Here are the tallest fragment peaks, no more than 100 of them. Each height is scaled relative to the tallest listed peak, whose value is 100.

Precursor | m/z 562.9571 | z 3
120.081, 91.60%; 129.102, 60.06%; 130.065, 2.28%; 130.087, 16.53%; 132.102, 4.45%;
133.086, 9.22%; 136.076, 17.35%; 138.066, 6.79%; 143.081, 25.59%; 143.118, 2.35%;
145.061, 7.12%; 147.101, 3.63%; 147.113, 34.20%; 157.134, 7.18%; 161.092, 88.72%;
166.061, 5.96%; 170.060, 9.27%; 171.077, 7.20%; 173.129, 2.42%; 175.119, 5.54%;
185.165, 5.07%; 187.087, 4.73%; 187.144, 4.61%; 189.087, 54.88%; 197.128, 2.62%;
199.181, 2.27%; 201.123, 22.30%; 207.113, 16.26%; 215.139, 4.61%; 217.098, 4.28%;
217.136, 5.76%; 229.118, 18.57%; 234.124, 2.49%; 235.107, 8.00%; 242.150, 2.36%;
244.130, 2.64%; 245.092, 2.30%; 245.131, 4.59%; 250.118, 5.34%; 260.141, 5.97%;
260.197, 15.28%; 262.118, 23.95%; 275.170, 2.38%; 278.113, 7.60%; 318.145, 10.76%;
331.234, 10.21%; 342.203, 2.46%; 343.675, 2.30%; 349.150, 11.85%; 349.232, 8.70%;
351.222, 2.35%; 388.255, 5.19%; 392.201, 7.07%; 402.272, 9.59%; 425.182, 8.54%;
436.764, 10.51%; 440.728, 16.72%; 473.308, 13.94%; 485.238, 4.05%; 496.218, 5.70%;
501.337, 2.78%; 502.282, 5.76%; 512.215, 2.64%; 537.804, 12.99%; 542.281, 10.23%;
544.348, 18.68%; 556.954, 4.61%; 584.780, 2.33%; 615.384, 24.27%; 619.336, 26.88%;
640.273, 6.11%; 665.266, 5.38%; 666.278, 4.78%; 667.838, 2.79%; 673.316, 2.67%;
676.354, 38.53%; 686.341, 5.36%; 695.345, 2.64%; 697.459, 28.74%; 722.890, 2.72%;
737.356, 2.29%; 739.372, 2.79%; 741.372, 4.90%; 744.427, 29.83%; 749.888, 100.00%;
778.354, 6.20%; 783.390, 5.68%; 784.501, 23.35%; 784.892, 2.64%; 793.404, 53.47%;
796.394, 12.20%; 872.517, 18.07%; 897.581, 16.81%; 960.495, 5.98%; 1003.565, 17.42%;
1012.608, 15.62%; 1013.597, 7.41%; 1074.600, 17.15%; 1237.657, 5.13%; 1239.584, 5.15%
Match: TSFNYAMKEAAAAALK (99%)
Mods: none; Precursor error: +2.8 ppm; Share of listed intensity explained: 72%; Backbone bonds with an ion: 15 of 15; Protein: NAD(P)H dehydrogenase [quinone] 1 (NQO1, P15559); Location: 16-31; Species: Homo sapiens; Order taken from the database: none
Peak annotations: 147.113 [y1], 260.197 [y2], 331.234 [y3], 402.272 [y4], 473.308 [y5], 544.348 [y6], 615.384 [y7], 744.427 [y8], 872.517 [y9], 436.764 [y9^2], 1003.565 [y10], 502.282 [y10^2], 1074.600 [y11], 537.804 [y11^2], 1237.657 [y12], 619.336 [y12^2], 676.354 [y13^2], 749.888 [y14^2], 793.404 [y15^2], 189.087 [b2], 129.102 [y1-18], 130.087 [y1-17], 667.838 [y13-17^2], 741.372 [y14-17^2], 784.892 [y15-17^2], 171.077 [b2-18], 318.145 [b3-18], 666.278 [b6-18], 161.092 [a2], 556.954 [parent-18^3], 143.081 [internal AA], 207.113 [internal SF-28], 217.098 [internal SF-18], 234.124 [internal FN-28], 235.107 [internal SF], 250.118 [internal NY-28], 260.141 [internal MK], 262.118 [internal FN], 278.113 [internal NY], 349.150 [internal SFN], 425.182 [internal FNY], 496.218 [internal FNYA], 512.215 [internal SFNY], 120.081 [immonium F], 136.076 [immonium Y]

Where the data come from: Sample organism: Homo sapiens. Recorded for this sample: material: glioblastoma cell line cells. The peptide ions were fragmented by HCD.